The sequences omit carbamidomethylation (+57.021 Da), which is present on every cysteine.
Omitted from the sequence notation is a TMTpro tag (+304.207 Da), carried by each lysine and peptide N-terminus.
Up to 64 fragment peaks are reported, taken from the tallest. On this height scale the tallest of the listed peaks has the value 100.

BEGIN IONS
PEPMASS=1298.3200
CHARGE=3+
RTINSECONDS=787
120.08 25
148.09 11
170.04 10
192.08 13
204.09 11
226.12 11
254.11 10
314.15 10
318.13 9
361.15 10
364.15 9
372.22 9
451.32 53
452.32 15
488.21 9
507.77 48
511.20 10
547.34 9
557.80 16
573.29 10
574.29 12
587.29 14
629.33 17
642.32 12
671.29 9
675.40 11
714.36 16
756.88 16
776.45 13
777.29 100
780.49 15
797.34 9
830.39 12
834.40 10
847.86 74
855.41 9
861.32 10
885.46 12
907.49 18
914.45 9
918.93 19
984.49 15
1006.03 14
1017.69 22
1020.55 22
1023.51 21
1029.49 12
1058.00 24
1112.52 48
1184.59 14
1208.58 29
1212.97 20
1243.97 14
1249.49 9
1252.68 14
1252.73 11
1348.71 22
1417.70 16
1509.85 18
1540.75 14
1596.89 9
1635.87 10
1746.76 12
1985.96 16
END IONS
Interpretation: ELAGTMDGEGTLFQTESPQSGSILTEETEVK (confidence 90%)
Modifications: only the fixed ones
Calculated mass: 3891.9433 Da
Mass error: -1.3 ppm
Share of listed intensity explained: 22%
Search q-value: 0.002
Taxon: Homo sapiens
Order taken from the database: E1-L2, A3-G4, D7-E9, G10-Q19, G21-I23, L24-E27, T28-V30
Fragment annotation:
| m/z | ion |
|---|---|
| 120.08 | Imm-F |
| 318.13 | int TES |
| 451.32 | y1 |
| 547.34 | b2 |
| 675.40 | b4 |
| 776.45 | b5 |
| 780.49 | y4 |
| 907.49 | b6 |
| 1020.55 | y6-H2O |
| 1208.58 | b9 |
| 1252.68 | y8 |
| 1509.85 | y11 |
| 1596.89 | y12 |

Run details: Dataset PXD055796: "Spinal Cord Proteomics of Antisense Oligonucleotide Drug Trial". The sample analysed here came from Homo sapiens. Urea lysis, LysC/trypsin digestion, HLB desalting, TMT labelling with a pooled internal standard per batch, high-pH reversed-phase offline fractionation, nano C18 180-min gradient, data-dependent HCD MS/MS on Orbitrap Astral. Sample details: run type: fraction series; material: spinal cord tissue; extract: high-pH reversed-phase peptide fraction; fraction: 54. Enzyme used for proteolysis: trypsin. Instrument: Orbitrap Astral, HCD.